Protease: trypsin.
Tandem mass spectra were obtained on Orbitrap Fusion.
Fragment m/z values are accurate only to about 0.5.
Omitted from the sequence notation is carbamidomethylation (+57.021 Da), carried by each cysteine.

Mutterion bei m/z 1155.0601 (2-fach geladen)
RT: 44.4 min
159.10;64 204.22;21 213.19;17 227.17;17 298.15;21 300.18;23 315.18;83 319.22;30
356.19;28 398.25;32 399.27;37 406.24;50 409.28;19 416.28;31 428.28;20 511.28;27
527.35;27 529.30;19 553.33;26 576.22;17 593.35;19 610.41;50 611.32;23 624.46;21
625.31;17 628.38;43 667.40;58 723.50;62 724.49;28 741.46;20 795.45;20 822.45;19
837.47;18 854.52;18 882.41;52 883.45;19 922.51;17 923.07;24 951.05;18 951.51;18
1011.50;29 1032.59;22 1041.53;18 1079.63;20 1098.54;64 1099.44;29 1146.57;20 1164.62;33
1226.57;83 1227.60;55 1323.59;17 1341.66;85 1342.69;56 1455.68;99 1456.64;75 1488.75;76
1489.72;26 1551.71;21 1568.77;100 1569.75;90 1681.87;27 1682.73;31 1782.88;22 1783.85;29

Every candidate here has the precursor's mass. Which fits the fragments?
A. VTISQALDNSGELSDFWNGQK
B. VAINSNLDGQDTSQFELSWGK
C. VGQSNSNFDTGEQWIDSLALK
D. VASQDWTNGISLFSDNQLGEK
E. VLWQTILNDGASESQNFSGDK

VLWQTILNDGASESQNFSGDK, candidate E. Compare the matched b and y ions: 2 for A, 3 for B, 0 for C, 1 for D and 20 for E.

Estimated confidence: 99%
Matched peaks: y15 = 1568.77 | y14 = 1455.68 | y15 isotope = 1569.75 | y13 = 1341.66 | y12 = 1226.57 | y14 isotope = 1456.64 | y10 = 1098.54 | Imm-W = 159.10 | b6-H2O = 723.50 | y6 = 667.40 | y13 isotope = 1342.69 | y12 isotope = 1227.60 | y8 = 882.41 | b5-H2O = 610.41 | y4 = 406.24 | b5 = 628.38 | b3 = 399.27 | y16 isotope = 1682.73 | y3 = 319.22 | y17 isotope = 1783.85 | y10 isotope = 1099.44 | y9 = 1011.50 | y16 = 1681.87 | b4 = 527.35 | y5 = 553.33 | y17 = 1782.88 | y15-NH3 = 1551.71 | y7 = 795.45 | b6 = 741.46 | y8 isotope = 883.45 | b7 = 854.52 | b7-NH3 = 837.47 | b8-NH3 = 951.51 | b2 = 213.19 | y13-H2O = 1323.59